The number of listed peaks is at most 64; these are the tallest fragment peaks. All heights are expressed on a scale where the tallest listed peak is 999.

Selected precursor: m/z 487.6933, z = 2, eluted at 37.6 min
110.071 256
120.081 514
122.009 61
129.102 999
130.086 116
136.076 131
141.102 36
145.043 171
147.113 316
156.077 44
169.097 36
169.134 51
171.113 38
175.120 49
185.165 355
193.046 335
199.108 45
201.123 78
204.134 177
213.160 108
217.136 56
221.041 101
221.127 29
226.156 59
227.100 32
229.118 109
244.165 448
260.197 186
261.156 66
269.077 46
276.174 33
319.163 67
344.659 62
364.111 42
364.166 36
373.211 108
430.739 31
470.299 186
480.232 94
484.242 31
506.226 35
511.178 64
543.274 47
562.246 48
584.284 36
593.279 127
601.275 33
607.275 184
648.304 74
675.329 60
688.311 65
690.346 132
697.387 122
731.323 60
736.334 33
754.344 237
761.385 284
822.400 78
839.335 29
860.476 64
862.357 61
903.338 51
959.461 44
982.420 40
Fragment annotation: 120.081 imm. F; 129.102 y1-H2O; 130.086 y1-NH3; 147.113 y1; 193.046 a2; 221.041 b2; 226.156 y2-H2O; 244.165 y2; 506.226 y4; 543.274 y5-CH4SO; 607.275 y5; 690.346 y6-CH4SO; 736.334 y6-H2O; 754.344 y6; 903.338 y7
Proposed sequence: AC[+45.9877]FTM[+15.9949]DPK
Conf.: very strong, 99%
PTMs: methylthio (MMTS) blocking on C2 and oxidation on M5
Precursor error: +1.3 ppm
Share of listed intensity explained: 47%
Bonds covered: 6 of 7
Order taken from the database: M5-D6

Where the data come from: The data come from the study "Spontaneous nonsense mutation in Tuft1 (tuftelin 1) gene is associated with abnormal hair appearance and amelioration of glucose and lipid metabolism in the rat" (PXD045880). Sample source (organism): Rattus norvegicus. Sample details: strain: BXH6 recombinant inbred; material: liver; genotype: Tuft1 nonsense mutant. Digestion: trypsin. MS2 spectra: HCD, acquired on Orbitrap Exploris 480.